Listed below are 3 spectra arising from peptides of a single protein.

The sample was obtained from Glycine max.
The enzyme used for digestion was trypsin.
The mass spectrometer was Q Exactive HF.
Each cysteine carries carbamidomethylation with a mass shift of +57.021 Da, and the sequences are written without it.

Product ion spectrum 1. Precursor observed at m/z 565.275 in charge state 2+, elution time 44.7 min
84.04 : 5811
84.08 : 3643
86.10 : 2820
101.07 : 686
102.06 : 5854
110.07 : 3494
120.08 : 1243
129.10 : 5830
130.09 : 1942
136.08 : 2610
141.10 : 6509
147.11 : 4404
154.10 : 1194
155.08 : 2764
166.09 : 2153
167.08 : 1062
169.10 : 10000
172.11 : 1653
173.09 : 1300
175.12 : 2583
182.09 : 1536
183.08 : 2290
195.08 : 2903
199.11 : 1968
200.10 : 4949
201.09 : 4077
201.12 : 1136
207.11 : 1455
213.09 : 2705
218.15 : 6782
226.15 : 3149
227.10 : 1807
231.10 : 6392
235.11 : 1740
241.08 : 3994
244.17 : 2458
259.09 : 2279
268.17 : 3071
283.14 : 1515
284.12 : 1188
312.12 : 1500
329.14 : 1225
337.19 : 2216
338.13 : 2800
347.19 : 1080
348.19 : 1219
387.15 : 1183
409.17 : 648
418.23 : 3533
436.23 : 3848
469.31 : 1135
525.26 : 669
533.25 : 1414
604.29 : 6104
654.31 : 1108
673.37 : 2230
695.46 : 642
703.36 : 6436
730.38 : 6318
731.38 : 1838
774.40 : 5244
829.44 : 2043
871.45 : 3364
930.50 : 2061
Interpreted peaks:
147.11	y1 +K
218.15	y2 +A
347.19	y3 +E
418.23	y4 +A
533.25	y5 +D
604.29	y6 +A
703.36	y7 +V
774.40	y8 +A
871.45	y9 +P
436.23	y9²⁺
259.09	b2 +EE
129.10	y1-H2O
130.09	y1-NH3
201.12	y2-NH3
241.08	b2-H2O
338.13	b3-H2O
409.17	b4-H2O
102.06	a1
231.10	a2
268.17	int PAV
387.15	int ADAE
525.26	int PAVADA
84.04	immonium E-H2O
84.08	immonium K-NH3
Proposed sequence: EEPAVADAEAK
Match probability: 99%

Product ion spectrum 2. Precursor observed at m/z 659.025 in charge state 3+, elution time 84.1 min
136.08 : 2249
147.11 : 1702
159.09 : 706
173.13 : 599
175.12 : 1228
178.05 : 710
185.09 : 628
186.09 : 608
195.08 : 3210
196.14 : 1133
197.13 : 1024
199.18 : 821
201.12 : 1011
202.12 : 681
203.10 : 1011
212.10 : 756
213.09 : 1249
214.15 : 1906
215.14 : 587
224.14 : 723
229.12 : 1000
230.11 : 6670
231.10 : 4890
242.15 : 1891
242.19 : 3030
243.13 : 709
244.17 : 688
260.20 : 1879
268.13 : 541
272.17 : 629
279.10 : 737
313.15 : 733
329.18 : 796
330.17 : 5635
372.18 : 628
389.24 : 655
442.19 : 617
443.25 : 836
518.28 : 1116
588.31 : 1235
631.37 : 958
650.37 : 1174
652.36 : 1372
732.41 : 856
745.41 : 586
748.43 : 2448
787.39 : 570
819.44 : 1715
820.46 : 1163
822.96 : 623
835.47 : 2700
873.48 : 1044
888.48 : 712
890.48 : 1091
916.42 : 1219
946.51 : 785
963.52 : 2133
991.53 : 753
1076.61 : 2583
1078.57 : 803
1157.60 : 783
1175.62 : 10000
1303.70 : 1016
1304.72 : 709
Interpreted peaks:
147.11	y1 +K
260.20	y2 +I
389.24	y3 +E
518.28	y4 +E
631.37	y5 +L
732.41	y6 +T
819.44	y7 +S
890.48	y8 +A
991.53	y9 +T
1078.57	y10 +S
1175.62	y11 +P
588.31	y11²⁺
1303.70	y12 +K
652.36	y12²⁺
822.96	y15²⁺ +EVL
873.48	y16²⁺ +T
230.11	b2 +TQ
242.19	y2-H2O
1157.60	y11-H2O
212.10	b2-H2O
213.09	b2-NH3
313.15	b3-H2O
442.19	b4-H2O
202.12	a2
185.09	int PS
197.13	int TL-H2O
201.12	int EV-CO
203.10	int TE-CO
215.14	int TL
229.12	int EV
231.10	int TE
243.13	int LE
330.17	int TEV
372.18	int LEE
443.25	int TEVL
Proposed sequence: TQTEVLKPSTASTLEEIK
Match probability: 99%
Apparently also in the isolation window: QIIQSPTYIVR, charge 2, m/z 659.38; its peaks: y1 175.12, b2 242.15, y6 748.43, y7 835.47, y8 963.52, y9 1076.61

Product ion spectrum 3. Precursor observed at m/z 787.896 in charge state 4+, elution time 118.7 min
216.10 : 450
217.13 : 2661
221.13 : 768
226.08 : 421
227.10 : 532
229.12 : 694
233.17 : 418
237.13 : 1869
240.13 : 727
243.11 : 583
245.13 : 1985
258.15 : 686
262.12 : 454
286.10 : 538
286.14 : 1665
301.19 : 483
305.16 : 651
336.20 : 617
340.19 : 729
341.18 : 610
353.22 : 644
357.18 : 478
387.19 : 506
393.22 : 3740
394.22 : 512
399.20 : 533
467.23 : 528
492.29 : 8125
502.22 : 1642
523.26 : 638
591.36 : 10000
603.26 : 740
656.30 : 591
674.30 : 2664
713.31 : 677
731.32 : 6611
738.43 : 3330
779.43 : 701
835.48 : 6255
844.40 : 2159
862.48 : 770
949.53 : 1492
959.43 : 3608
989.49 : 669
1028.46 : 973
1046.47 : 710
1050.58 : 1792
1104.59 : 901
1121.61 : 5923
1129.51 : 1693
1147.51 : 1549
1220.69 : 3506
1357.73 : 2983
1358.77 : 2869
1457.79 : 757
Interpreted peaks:
393.22	y3 +AFR
492.29	y4 +V
591.36	y5 +V
738.43	y6 +F
835.48	y7 +P
949.53	y8 +N
1050.58	y9 +T
1121.61	y10 +A
1220.69	y11 +V
1357.73	y12 +H
258.15	b2 +KE
387.19	b3 +E
502.22	b4 +D
603.26	b5 +T
674.30	b6 +A
731.32	b7 +G
844.40	b8 +L
959.43	b9 +D
1046.47	b10 +S
1147.51	b11 +T
305.16	y2-NH3
1104.59	y10-NH3
862.48	y16-NH3²⁺
240.13	b2-H2O
656.30	b6-H2O
713.31	b7-H2O
1028.46	b10-H2O
1129.51	b11-H2O
216.10	int TN
217.13	int PF-CO
229.12	int LD
237.13	int VH
243.11	int NQ
245.13	int PF
262.12	int FN
286.14	int GLD
336.20	int VVH
357.18	int AGLD
399.20	int NQGV
Proposed sequence: KEEDTAGLDSTFNQGVVHVATNPFVVAFR
Match probability: 99%

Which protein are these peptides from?
Elongation factor Ts, mitochondrial (LOC100804285, I1L4K9).

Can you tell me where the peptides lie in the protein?
KEEDTAGLDSTFNQGVVHVATNPFVVAFR (328-356), TQTEVLKPSTASTLEEIK (371-388), EEPAVADAEAK (910-920).

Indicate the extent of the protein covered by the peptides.
They cover 5% of the protein, 58 of its 1135 residues.